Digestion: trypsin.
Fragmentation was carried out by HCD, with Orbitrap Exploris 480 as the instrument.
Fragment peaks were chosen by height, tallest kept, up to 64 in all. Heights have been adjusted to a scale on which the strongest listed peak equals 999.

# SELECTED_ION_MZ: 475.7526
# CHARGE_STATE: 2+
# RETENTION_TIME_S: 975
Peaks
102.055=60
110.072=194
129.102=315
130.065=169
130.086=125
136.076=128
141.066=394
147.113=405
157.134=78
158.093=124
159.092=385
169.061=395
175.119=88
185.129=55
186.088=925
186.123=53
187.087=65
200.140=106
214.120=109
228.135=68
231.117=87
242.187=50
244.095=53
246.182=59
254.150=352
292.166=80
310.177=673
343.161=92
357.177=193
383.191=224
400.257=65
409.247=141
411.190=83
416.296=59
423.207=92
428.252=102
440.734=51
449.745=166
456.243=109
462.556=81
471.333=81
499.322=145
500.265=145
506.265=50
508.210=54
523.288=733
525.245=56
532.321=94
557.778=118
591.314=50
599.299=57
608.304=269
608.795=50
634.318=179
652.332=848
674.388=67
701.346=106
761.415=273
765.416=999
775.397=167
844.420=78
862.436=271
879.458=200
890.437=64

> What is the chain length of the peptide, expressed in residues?
It contains 8 residues.

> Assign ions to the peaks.
147.113 [y1], 310.177 [y2], 409.247 [y3], 523.288 [y4], 652.332 [y5], 765.416 [y6], 879.458 [y7], 186.088 [b2], 129.102 [y1-H2O], 130.086 [y1-NH3], 292.166 [y2-H2O], 506.265 [y4-NH3], 634.318 [y5-H2O], 862.436 [y7-NH3], 169.061 [b2-NH3], 411.190 [b4-NH3], 158.093 [a2], 186.123 [internal-NV-CO], 200.140 [internal-NL-CO], 214.120 [internal-NV], 228.135 [internal-NL], 244.095 [internal-EN], 343.161 [internal-ENV], 357.177 [internal-NLE], 456.243 [internal-LENV], 102.055 [imm(E)], 136.076 [imm(Y)]

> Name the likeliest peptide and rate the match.
ANLENVYK (secure)
Probable second peptide in the scan: KLTGVWTDTHSEELKR, 4+, precursor 475.75. Ions: 175.119 [y1], 242.187 [b2], 400.257 [b4], 416.296 [y3], 499.322 [b5], 674.388 [y5], 761.415 [y6]